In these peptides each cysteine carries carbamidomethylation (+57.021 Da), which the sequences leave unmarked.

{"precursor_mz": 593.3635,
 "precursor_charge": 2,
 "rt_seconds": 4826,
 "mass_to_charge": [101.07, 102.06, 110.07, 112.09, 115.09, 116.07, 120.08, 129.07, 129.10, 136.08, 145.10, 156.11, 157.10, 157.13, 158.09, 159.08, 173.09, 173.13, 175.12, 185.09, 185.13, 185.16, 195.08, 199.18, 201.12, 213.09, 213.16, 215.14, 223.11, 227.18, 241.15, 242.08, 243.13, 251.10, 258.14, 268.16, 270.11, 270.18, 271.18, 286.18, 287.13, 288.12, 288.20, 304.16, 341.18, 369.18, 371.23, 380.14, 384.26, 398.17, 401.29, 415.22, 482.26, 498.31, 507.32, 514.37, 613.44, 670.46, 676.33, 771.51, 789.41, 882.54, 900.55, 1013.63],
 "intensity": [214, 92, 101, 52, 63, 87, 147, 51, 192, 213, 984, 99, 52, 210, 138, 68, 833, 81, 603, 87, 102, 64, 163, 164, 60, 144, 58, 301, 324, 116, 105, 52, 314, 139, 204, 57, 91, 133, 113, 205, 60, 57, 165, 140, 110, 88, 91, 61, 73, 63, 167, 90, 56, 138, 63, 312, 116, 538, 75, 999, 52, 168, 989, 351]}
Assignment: TAIETGVLLLR (prob. 0.99)
Monoisotopic mass: 1184.7129 Da | Matched intensity: 77% | Bonds covered: 9 of 10 | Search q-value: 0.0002 | Protein match: T-complex protein 1 subunit gamma (bma-cct-3, A0A0K0IYP4) | Observed mass: 1184.712 Da
Fragment assignments: {"175.12": "y1", "288.20": "y2", "401.29": "y3", "514.37": "y4", "613.44": "y5", "670.46": "y6", "771.51": "y7", "900.55": "y8", "1013.63": "y9", "507.32": "y9++", "173.09": "b2", "286.18": "b3", "415.22": "b4", "158.09": "y1-NH3", "271.18": "y2-NH3", "384.26": "y3-NH3", "882.54": "y8-H2O", "498.31": "y9-H2O++", "268.16": "b3-H2O", "145.10": "a2", "129.10": "internal GV-CO", "157.10": "internal GV", "157.13": "internal AI-CO", "159.08": "internal TG", "185.13": "internal AI", "185.16": "internal VL-CO", "199.18": "internal LL-CO", "213.16": "internal VL", "215.14": "internal IE-CO", "227.18": "internal LL", "243.13": "internal IE", "258.14": "internal TGV", "270.11": "internal ETG-H2O", "270.18": "internal GVL", "288.12": "internal ETG", "371.23": "internal TGVL", "102.06": "immonium E", "112.09": "immonium R-NH3"}

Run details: Origin (species): Brugia malayi. Conditions of this sample: material: microfilariae; time: microfilariae; treatment: PNGase F deglycosylation in 18O water; extract: total tryptic peptides (no enrichment). Proteins were digested with trypsin. MS instrument: Q Exactive | fragmentation: HCD.